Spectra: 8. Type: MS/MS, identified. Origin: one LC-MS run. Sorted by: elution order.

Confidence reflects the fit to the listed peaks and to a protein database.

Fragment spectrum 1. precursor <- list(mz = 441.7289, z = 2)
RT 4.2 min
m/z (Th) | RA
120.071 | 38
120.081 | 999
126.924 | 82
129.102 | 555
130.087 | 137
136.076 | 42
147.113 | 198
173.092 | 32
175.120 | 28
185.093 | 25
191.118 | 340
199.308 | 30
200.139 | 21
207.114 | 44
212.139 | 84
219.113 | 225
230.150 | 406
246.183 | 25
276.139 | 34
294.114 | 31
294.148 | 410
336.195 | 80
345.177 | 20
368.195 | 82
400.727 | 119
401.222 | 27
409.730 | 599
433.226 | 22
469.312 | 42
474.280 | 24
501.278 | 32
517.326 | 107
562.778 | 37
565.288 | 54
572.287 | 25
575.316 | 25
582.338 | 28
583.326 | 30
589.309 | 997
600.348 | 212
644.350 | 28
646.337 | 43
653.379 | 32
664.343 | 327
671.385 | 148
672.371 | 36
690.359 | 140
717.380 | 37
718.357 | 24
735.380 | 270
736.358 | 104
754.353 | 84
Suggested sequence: FAVRDM[+15.9949]K (confidence 95%)
Chemical formula: C38H63N11O11S | Share of listed intensity explained: 82% | Bond coverage: 5 of 6
Peak annotations: 147.113: y_1, 294.148: y_2, 664.343: y_5, 735.380: y_6, 368.195: y_6++, 219.113: b_2, 474.280: b_4, 589.309: b_5, 129.102: y_1-H2O, 130.087: y_1-NH3, 230.150: y_2-CH4SO, 276.139: y_2-H2O, 345.177: y_3-CH4SO, 501.278: y_4-CH4SO, 600.348: y_5-CH4SO, 646.337: y_5-H2O, 671.385: y_6-CH4SO, 717.380: y_6-H2O, 718.357: y_6-NH3, 336.195: y_6-CH4SO++, 572.287: b_5-NH3, 191.118: a_2, 409.730: parent-CH4SO++, 120.081: imm F

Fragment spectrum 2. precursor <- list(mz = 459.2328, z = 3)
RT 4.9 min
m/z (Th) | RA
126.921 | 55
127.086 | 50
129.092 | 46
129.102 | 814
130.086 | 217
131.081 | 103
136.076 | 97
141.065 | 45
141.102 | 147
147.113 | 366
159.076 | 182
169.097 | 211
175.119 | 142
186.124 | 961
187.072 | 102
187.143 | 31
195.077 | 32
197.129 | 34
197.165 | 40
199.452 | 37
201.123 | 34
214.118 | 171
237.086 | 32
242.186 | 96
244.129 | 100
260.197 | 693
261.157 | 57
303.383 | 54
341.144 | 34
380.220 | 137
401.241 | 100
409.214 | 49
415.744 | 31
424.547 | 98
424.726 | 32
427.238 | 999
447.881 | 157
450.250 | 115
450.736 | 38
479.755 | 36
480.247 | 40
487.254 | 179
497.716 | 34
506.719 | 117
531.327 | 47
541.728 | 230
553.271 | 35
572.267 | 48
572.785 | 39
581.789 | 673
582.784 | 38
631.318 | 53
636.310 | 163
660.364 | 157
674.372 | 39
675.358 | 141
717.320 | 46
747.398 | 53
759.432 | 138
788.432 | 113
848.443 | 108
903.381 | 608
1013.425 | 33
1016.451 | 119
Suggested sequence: NVGEQTSREDLK (confidence 99%)
Chemical formula: C55H94N18O23 | Share of listed intensity explained: 45% | Bond coverage: 8 of 11
Peak annotations: 147.113: y_1, 260.197: y_2, 660.364: y_5, 747.398: y_6, 848.443: y_7, 424.726: y_7++, 553.271: y_9++, 581.789: y_10++, 631.318: y_11++, 214.118: b_2, 129.102: y_1-H2O, 130.086: y_1-NH3, 242.186: y_2-H2O, 479.755: y_8-H2O++, 480.247: y_8-NH3++, 572.785: y_10-H2O++, 186.124: a_2

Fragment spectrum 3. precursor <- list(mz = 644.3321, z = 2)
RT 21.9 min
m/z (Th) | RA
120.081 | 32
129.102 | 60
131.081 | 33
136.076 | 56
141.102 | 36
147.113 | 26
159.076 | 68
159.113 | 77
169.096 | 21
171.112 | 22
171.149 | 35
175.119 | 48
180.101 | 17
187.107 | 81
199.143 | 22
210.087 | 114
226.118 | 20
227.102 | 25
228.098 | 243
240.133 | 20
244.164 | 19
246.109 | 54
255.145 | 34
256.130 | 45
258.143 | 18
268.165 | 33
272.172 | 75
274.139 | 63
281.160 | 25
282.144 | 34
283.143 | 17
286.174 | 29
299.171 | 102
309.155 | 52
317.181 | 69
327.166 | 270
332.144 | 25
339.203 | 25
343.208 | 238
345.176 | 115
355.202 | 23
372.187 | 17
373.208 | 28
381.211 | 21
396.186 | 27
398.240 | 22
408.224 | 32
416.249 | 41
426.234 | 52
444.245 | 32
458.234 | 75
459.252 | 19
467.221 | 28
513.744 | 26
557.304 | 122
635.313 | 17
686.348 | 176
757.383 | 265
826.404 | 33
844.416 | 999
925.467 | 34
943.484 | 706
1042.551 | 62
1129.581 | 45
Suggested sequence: ASSVVSAEVDAPR (confidence 99%)
Chemical formula: C53H90N16O21 | Share of listed intensity explained: 83% | Bond coverage: 11 of 12
Peak annotations: 175.119: y_1, 272.172: y_2, 343.208: y_3, 458.234: y_4, 557.304: y_5, 686.348: y_6, 757.383: y_7, 844.416: y_8, 943.484: y_9, 1042.551: y_10, 1129.581: y_11, 159.076: b_2, 246.109: b_3, 345.176: b_4, 444.245: b_5, 255.145: y_2-NH3, 826.404: y_8-H2O, 925.467: y_9-H2O, 228.098: b_3-H2O, 327.166: b_4-H2O, 426.234: b_5-H2O, 131.081: a_2, 317.181: a_4, 416.249: a_5, 141.102: internal AP-CO, 159.113: internal SV-CO, 169.096: internal AP, 171.149: internal VV-CO, 187.107: internal SV, 199.143: internal VV, 240.133: internal VSA-H2O, 256.130: internal SSV-H2O, 258.143: internal VSA, 268.165: internal SVV-H2O, 274.139: internal SSV, 286.174: internal SVV, 373.208: internal SSVV

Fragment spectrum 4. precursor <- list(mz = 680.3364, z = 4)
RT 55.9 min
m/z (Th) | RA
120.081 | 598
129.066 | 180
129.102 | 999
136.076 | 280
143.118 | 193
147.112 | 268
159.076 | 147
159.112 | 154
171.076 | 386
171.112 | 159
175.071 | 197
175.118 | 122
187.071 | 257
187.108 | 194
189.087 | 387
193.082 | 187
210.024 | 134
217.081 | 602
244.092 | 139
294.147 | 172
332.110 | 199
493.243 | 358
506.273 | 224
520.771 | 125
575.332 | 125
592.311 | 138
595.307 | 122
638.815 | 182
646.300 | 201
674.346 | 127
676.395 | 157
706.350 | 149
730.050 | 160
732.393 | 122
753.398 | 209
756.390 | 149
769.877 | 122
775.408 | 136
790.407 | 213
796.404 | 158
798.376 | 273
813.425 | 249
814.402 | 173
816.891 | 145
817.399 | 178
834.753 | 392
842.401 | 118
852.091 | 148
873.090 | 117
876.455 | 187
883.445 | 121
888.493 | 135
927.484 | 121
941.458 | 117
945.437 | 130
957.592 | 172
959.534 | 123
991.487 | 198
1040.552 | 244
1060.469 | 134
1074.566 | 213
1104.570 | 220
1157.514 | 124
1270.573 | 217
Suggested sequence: TDDEAVQREEEAIKLDGLNVAQM[+15.9949]K (confidence 99%)
Chemical formula: C112H188N32O44S | Share of listed intensity explained: 36% | Bond coverage: 12 of 23
Peak annotations: 147.112: y_1, 294.147: y_2, 493.243: y_4, 592.311: y_5, 706.350: y_6, 876.455: y_8, 991.487: y_9, 1104.570: y_10, 753.398: y_20+++, 796.404: y_21+++, 834.753: y_22+++, 873.090: y_23+++, 217.081: b_2, 332.110: b_3, 129.102: y_1-H2O, 927.484: y_9-CH4SO, 189.087: a_2

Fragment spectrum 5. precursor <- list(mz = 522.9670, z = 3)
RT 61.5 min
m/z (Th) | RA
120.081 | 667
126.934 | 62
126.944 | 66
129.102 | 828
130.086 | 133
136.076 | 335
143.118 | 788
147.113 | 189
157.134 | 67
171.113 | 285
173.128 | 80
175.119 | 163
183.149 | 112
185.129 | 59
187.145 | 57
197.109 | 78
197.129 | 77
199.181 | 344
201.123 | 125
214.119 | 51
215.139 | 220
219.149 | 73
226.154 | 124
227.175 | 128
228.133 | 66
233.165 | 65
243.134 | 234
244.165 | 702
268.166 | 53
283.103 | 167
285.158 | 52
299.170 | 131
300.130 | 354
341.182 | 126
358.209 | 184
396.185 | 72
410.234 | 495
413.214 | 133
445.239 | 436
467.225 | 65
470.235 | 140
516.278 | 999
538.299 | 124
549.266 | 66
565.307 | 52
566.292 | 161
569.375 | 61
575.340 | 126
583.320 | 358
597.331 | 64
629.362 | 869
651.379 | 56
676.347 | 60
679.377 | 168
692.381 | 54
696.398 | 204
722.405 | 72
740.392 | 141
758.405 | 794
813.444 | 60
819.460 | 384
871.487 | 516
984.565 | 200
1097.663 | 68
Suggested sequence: AVNGQLLLELASNPK (confidence 99%)
Chemical formula: C69H119N19O22 | Share of listed intensity explained: 72% | Bond coverage: 12 of 14
Peak annotations: 147.113: y_1, 244.165: y_2, 358.209: y_3, 445.239: y_4, 516.278: y_5, 629.362: y_6, 758.405: y_7, 871.487: y_8, 984.565: y_9, 1097.663: y_10, 171.113: b_2, 285.158: b_3, 470.235: b_5, 583.320: b_6, 696.398: b_7, 129.102: y_1-H2O, 130.086: y_1-NH3, 226.154: y_2-H2O, 341.182: y_3-NH3, 214.119: y_4-H2O++, 740.392: y_7-H2O, 565.307: b_6-H2O, 566.292: b_6-NH3, 679.377: b_7-NH3, 143.118: a_2, 157.134: internal LA-CO, 185.129: internal LA, 199.181: internal LL-CO, 215.139: internal LE-CO, 227.175: internal LL, 243.134: internal LE, 299.170: internal GQL, 300.130: internal NGQ, 413.214: internal NGQL

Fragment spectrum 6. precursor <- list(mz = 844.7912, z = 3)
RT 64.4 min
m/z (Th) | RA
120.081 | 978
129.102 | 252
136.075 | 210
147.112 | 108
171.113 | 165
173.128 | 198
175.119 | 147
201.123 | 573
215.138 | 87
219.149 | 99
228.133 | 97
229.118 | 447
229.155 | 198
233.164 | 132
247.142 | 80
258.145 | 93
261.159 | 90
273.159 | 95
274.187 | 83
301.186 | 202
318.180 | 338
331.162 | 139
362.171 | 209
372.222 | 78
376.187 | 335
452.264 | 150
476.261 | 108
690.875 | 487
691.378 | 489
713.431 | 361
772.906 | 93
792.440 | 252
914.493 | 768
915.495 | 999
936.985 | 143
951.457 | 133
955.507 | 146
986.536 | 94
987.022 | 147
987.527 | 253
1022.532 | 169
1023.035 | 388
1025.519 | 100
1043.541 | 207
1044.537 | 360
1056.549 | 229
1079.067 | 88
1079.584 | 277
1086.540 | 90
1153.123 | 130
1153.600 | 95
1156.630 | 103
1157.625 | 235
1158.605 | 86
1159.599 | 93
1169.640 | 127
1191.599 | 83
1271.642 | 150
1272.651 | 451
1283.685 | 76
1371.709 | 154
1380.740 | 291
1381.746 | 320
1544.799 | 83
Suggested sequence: DLFLATTQVYPPKTEDPVQLTR (confidence 90%)
Chemical formula: C115H182N28O36 | Share of listed intensity explained: 41% | Bond coverage: 8 of 21
Peak annotations: 175.119: y_1, 713.431: y_6, 1283.685: y_11, 1380.740: y_12, 690.875: y_12++, 987.022: y_17++, 1022.532: y_18++, 1079.067: y_19++, 229.118: b_2, 376.187: b_3, 372.222: y_3-NH3, 201.123: a_2, 331.162: internal TTQ, 120.081: imm F, 136.075: imm Y, 691.378: y_12++ M+1, 987.527: y_17++ M+1, 1023.035: y_18++ M+1, 1381.746: y_12 M+1

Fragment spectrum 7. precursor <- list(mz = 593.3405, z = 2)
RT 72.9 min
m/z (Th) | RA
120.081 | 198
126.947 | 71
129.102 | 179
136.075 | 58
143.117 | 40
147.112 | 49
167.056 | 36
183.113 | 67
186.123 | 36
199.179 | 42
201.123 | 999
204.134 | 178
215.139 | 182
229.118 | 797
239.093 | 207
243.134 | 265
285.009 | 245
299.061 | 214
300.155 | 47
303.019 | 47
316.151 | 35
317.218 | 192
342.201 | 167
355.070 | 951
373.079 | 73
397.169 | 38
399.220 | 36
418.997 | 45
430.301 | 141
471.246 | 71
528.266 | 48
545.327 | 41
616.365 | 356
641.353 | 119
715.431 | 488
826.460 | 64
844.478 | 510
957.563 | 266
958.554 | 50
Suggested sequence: DLLEVADILGK (confidence 99%)
Chemical formula: C53H92N12O18 | Share of listed intensity explained: 68% | Bond coverage: 9 of 10
Peak annotations: 147.112: y_1, 204.134: y_2, 317.218: y_3, 430.301: y_4, 545.327: y_5, 616.365: y_6, 715.431: y_7, 844.478: y_8, 957.563: y_9, 229.118: b_2, 342.201: b_3, 471.246: b_4, 641.353: b_6, 129.102: y_1-H2O, 186.123: y_2-H2O, 826.460: y_8-H2O, 201.123: a_2, 215.139: internal LE-CO, 243.134: internal LE, 300.155: internal EVA, 399.220: internal VADI

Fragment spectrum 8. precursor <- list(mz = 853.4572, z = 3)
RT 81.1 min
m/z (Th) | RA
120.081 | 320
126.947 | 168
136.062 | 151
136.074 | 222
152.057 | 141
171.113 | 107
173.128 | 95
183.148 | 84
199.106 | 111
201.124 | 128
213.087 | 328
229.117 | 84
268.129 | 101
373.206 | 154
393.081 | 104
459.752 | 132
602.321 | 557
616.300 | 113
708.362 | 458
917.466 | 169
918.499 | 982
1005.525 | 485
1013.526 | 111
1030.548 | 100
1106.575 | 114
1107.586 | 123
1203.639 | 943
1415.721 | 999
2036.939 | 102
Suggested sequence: LSLTFGPSNILPDPTSPLQEYLR (confidence 90%)
Chemical formula: C117H184N28O36 | Share of listed intensity explained: 84% | Bond coverage: 9 of 22
Peak annotations: 708.362: y_5, 918.499: y_7, 459.752: y_7++, 1005.525: y_8, 1106.575: y_9, 1203.639: y_10, 602.321: y_10++, 1415.721: y_12, 201.124: b_2, 917.466: b_9, 1030.548: b_10, 1013.526: b_10-NH3, 173.128: a_2, 171.113: internal PT-CO, 199.106: internal PT, 213.087: internal PD, 120.081: imm F, 136.074: imm Y, 1107.586: y_9 M+1

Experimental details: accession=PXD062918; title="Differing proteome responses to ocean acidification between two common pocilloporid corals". Sampled organism(s): Stylophora pistillata. The study asks how two pocilloporid corals, Stylophora pistillata and Pocillopora damicornis, adjust their proteomes to ocean acidification. Colonies were kept for about two months in seawater at control (~480 ppm), moderate (~940 ppm) or high (~2800 ppm) pCO2, and whole-body tissue was analysed by label-free quantitative proteomics with three or more replicates per species and treatment. Tissue lysed in 5% SDS buffer with grinding and sonication, reduced (DTT), alkylated (IAA), ethanol-precipitated, digested with trypsin, C18 SPE desalted; label-free LC-MS/MS on Q Exactive HF (P. damicornis) and Orbitrap Fusion Lumos. Recorded for this sample: material: whole body tissue; treatment: seawater pCO2 ~940 ppm; time: 62 days; medium: seawater at 28 C; method: Q Exactive HF, label-free. Proteins were subjected to digestion with trypsin. Fragmentation used: HCD.